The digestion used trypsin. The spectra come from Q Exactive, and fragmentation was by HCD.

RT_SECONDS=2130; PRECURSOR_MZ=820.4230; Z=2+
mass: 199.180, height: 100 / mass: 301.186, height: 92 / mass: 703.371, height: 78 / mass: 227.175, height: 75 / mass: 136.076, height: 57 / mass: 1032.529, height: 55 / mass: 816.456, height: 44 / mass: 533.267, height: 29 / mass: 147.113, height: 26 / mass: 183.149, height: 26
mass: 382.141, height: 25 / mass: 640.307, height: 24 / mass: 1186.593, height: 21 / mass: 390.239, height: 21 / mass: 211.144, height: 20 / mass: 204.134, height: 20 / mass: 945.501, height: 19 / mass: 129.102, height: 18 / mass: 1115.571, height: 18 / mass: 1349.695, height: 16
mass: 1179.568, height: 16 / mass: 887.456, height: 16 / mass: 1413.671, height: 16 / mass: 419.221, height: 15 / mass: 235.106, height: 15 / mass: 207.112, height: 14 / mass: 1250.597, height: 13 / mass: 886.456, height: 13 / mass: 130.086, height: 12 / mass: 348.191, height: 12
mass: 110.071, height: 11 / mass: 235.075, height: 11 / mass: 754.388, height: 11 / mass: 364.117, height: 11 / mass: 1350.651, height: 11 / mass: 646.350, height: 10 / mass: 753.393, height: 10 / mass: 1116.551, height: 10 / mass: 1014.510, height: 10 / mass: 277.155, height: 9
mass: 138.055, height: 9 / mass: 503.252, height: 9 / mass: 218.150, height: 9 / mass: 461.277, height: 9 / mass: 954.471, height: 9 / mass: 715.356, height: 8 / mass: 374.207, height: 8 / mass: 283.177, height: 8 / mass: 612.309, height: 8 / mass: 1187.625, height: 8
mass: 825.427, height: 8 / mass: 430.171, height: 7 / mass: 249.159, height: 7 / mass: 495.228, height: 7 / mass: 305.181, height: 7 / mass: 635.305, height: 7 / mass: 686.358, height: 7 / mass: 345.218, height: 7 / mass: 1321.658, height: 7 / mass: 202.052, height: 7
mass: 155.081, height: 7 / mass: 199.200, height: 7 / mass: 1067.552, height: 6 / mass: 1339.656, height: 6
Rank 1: IIYAM[Oxidation]SELGLNNSAK
Probability: 99%
Mods: oxidation on M5; Mass error: +1.7 ppm; Explained intensity: 63%; Backbone bonds with an ion: 13 of 14; Neutral mass: 1638.831 Da
Fragment ions: 129.102 is y1-18 | 130.086 is y1-17 | 136.076 is imm Y | 147.113 is y1 | 199.180 is a2 | 207.112 is int YA-28 | 218.150 is y2 | 227.175 is b2 | 235.075 is int M[Oxidation]S | 235.106 is int YA | 249.159 is int IY-28 | 277.155 is int IY | 305.181 is y3 | 348.191 is int IYA | 364.117 is int M[Oxidation]SE | 382.141 is int YAM[Oxidation] | 390.239 is b3 | 419.221 is y4 | 461.277 is b4 | 495.228 is int IYAM[Oxidation] | 533.267 is y5 | 646.350 is y6 | 703.371 is y7 | 816.456 is y8 | 945.501 is y9 | 1014.510 is y10-18 | 1032.529 is y10 | 1115.571 is y11-64 | 1179.568 is y11 | 1250.597 is y12 | 1413.671 is y13